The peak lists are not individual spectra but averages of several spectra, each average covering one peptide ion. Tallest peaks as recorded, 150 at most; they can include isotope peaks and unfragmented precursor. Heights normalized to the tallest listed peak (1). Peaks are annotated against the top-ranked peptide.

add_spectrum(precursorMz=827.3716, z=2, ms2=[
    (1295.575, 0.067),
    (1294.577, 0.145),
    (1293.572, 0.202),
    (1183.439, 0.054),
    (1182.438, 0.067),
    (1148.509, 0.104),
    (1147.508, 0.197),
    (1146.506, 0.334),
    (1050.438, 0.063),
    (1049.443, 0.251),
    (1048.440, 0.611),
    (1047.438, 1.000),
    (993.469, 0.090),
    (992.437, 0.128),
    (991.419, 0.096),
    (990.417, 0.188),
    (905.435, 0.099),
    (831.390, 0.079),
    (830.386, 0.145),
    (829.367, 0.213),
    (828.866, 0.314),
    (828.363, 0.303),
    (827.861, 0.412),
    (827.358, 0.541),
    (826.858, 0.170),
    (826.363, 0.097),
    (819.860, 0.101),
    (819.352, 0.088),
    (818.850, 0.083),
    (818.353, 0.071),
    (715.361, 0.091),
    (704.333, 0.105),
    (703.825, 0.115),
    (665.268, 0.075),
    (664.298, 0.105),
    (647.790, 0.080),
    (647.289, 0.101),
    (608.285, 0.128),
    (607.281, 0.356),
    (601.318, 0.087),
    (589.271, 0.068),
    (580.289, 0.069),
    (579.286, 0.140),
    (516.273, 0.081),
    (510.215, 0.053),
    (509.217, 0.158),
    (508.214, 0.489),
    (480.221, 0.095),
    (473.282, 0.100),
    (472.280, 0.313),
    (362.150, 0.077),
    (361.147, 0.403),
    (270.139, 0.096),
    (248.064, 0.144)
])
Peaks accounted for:
472.280: y4
601.318: y5
715.361: y6
830.386: y7
990.417: y8
1047.438: y9
1146.506: y10
1293.572: y11
647.289: y11²⁺
703.825: y12²⁺
248.064: b2
361.147: b3
508.214: b4
607.281: b5
664.298: b6
1182.438: b10
589.271: b5-H2O
480.221: a4
579.286: a5
818.353: precursor-H2O²⁺
818.850: precursor-NH3²⁺
827.358: precursor²⁺
362.150: b3 isotope
473.282: y4 isotope
509.217: b4 isotope
510.215: b4 2nd isotope
580.289: a5 isotope
608.285: b5 isotope
647.790: y11²⁺ isotope
704.333: y12²⁺ isotope
819.352: precursor-NH3²⁺ isotope
819.860: precursor-NH3²⁺ 2nd isotope
827.861: precursor²⁺ isotope
828.363: precursor²⁺ 2nd isotope
828.866: precursor²⁺ 3rd isotope
831.390: y7 isotope
991.419: y8 isotope
1048.440: y9 isotope
1049.443: y9 2nd isotope
1050.438: y9 3rd isotope
1147.508: y10 isotope
1148.509: y10 2nd isotope
1183.439: b10 isotope
1294.577: y11 isotope
1295.575: y11 2nd isotope
Possible identities:
1. SC(cam)IFVGC(cam)DNEPLSR	99%
Modified residues: carbamidomethylation on C2 and carbamidomethylation on C7
Molecular formula: C68H108N20O24S2
Calculated mass: 1652.7287 Da
Bond coverage: 9 of 13
Order not shown by the fragments: S1-C2, P11-R14

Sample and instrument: Material from Zea mays was analysed. Fragmentation mode: CID.